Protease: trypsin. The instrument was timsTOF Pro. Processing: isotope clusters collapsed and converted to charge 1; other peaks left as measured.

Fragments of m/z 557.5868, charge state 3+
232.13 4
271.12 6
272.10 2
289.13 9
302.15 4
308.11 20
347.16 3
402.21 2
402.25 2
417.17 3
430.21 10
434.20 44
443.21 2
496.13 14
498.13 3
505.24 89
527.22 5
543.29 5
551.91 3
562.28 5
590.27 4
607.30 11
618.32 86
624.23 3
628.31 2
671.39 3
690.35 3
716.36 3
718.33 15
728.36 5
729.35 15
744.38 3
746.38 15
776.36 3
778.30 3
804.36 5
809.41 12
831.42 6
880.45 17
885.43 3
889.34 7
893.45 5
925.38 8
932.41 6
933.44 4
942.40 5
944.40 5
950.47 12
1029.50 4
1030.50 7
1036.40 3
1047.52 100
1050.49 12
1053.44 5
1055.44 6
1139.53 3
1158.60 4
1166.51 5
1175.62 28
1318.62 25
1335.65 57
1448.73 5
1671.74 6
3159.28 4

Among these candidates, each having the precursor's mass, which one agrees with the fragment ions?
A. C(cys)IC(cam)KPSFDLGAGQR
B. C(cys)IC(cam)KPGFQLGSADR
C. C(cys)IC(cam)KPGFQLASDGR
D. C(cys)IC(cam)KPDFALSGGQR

C(cys)IC(cam)KPGFQLASDGR (C). Tally of matched b and y ions: 8 for A, 16 for B, 18 for C and 7 for D.

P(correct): 90%
Annotated peaks: 289.13 (internal C(cam)K), 302.15 (internal PGF), 308.11 (a2), 347.16 (y3), 402.21 (internal IC(cam)K), 417.17 (y4-17), 430.21 (internal PGFQ), 434.20 (y4), 443.21 (internal C(cam)KPG), 496.13 (b3), 505.24 (y5), 527.22 (b8(2+)), 543.29 (internal PGFQL), 551.91 (precursor-17(3+)), 618.32 (y6), 624.23 (b4), 716.36 (y13-17(2+)), 728.36 (y7-18), 729.35 (y7-17), 746.38 (y7), 778.30 (b6), 893.45 (y8), 925.38 (b7), 933.44 (y9-17), 950.47 (y9), 1030.50 (y10-17), 1036.40 (b8-17), 1047.52 (y10), 1053.44 (b8), 1158.60 (y11-17), 1166.51 (b9), 1175.62 (y11), 1318.62 (y12-17), 1335.65 (y12), 1448.73 (y13)